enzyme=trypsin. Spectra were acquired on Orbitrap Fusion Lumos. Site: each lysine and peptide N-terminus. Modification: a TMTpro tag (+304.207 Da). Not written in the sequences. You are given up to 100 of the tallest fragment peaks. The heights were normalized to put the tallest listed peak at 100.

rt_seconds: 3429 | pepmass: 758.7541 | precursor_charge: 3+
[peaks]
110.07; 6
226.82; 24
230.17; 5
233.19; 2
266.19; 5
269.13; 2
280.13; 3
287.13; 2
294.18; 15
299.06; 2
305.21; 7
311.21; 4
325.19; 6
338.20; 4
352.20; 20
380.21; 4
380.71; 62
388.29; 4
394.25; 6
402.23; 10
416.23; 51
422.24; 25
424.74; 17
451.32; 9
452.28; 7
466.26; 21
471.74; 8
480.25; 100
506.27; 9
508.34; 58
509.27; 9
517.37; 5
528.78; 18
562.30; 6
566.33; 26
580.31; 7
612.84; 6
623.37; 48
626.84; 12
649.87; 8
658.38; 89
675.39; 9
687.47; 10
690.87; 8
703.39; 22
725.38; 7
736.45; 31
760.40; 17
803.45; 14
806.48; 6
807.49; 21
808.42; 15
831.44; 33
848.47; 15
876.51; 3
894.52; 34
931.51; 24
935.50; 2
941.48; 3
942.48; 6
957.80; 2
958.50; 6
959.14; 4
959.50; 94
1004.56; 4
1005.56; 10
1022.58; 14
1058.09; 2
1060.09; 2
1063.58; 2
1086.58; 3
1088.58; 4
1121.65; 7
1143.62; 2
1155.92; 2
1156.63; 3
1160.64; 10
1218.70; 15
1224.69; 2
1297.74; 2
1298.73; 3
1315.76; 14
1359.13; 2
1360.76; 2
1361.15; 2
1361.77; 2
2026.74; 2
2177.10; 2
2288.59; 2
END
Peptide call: FNHGAQPPVQSALDGK [firm, 99%]
Modifications: only the fixed ones
Formula: C89[13C]14H162N24[15N]4O29
Precursor mass error: -0.4 ppm
Matched intensity: 80%
Bonds covered: 15 of 15
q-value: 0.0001
Neutral mass: 2273.240 Da
What each peak is: 110.07 imm. H, 269.13 internal QSA-H2O, 287.13 internal QSA, 294.18 internal PPV, 305.21 tag ion, 325.19 internal PVQ, 352.20 b3++, 380.71 b4++, 416.23 b5++, 422.24 internal QPPV, 451.32 y1+, 452.28 b1+, 471.74 b6-NH3++, 480.25 b6++, 508.34 y2+, 509.27 internal PPVQS, 528.78 b7++, 566.33 b2+, 580.31 internal PPVQSA, 623.37 y3+, 626.84 b9++, 649.87 y10-NH3++, 658.38 y10++, 675.39 a3+, 690.87 b10++, 703.39 b3+, 725.38 b11-H2O++, 736.45 y4+, 760.40 b4+, 803.45 a5+, 807.49 y5+, 831.44 b5+, 876.51 y6-H2O+, 894.52 y6+, 931.51 a6+, 942.48 b6-NH3+, 959.50 b6+, 1004.56 y7-H2O+, 1005.56 y7-NH3+, 1022.58 y7+, 1121.65 y8+, 1218.70 y9+, 1297.74 y10-H2O+, 1298.73 y10-NH3+, 1315.76 y10+